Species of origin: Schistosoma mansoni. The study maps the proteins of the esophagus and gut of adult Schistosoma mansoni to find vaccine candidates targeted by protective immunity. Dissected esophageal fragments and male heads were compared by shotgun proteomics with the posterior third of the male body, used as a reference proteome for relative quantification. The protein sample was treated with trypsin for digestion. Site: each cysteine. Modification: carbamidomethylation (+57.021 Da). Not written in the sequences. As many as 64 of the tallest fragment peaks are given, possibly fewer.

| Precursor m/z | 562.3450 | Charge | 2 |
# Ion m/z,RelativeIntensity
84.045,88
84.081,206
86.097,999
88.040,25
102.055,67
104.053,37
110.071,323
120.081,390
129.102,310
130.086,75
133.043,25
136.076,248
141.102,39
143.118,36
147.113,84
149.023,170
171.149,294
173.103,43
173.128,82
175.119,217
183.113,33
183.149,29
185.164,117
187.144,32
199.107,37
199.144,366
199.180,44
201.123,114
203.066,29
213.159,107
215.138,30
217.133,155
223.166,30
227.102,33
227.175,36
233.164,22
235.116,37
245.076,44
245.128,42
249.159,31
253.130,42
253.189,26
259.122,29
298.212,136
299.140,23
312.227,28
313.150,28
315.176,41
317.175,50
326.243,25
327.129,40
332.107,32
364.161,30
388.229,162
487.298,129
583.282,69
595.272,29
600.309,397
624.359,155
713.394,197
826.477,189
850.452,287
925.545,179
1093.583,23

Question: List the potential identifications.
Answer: VVVILPDNVR
Chance of being right: 99%

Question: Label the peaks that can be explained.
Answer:
175.119,y1
388.229,y3
600.309,y5
713.394,y6
826.477,y7
925.545,y8
199.144,b2
298.212,b3
583.282,y5-NH3
171.149,a2
185.164,int(VI-CO)
199.180,int(IL-CO)
213.159,int(VI)
227.175,int(IL)
312.227,int(VVI)
326.243,int(VIL)
327.129,int(PDN)
86.097,Imm-L/I
88.040,Imm-D

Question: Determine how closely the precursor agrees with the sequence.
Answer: The calculated m/z comes out at 562.3453, for an error of -0.6 ppm.

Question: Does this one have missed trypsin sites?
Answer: No, none.

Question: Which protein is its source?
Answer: cystathionine beta-synthase (G4LXX5), residues 337 to 346.

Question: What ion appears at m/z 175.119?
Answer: At m/z 175.119 the ion is y1, which denotes the last residue (R), charge 1+.